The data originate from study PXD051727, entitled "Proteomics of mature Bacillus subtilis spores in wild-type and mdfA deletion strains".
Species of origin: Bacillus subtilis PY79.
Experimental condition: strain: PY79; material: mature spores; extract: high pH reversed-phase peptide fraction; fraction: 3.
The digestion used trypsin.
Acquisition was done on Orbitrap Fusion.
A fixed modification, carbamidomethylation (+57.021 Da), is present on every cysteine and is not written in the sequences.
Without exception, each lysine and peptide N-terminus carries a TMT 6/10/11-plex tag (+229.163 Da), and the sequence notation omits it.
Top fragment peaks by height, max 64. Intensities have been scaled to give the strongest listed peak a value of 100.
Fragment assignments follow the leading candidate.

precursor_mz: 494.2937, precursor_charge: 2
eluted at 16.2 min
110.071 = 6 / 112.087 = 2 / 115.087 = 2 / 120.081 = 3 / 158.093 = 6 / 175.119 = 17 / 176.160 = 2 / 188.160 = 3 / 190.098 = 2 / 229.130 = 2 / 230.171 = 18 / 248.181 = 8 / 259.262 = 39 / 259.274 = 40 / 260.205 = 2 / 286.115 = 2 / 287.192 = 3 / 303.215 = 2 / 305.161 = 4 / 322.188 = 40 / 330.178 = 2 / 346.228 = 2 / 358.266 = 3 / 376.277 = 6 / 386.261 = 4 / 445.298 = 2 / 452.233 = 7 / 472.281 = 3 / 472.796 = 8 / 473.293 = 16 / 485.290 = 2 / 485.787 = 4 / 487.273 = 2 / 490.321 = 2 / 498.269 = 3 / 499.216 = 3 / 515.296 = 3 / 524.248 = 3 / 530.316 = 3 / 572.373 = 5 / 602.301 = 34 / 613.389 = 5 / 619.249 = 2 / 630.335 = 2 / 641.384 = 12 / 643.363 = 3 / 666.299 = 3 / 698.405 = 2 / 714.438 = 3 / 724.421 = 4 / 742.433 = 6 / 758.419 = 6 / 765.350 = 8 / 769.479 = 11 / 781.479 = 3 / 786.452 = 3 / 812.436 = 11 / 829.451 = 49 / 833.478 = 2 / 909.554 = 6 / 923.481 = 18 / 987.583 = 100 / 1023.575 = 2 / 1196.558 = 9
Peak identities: {"immonium R-NH3": 112.087, "y1-NH3": 158.093, "y1": 175.119, "y2-NH3": 229.130, "intact tag": 230.171, "b1": 287.192, "y3-NH3": 330.178, "a2": 358.266, "b2": 386.261, "a3": 445.298, "b3": 473.293, "precursor-H2O++": 485.290, "y5-NH3": 498.269, "y5": 515.296, "a5": 613.389, "b5": 641.384, "a6": 714.438, "b6-H2O": 724.421, "b6": 742.433, "precursor": 987.583}
First choice: GVSPATAR [secure]
Calculated mass: 986.5712 Da
Precursor mass error: +1.7 ppm
Backbone bonds with an ion: 6 of 7
Protein's organism: Bacillus subtilis
Precursor neutral mass: 986.573 Da
Stretches of unproven order: P4-A5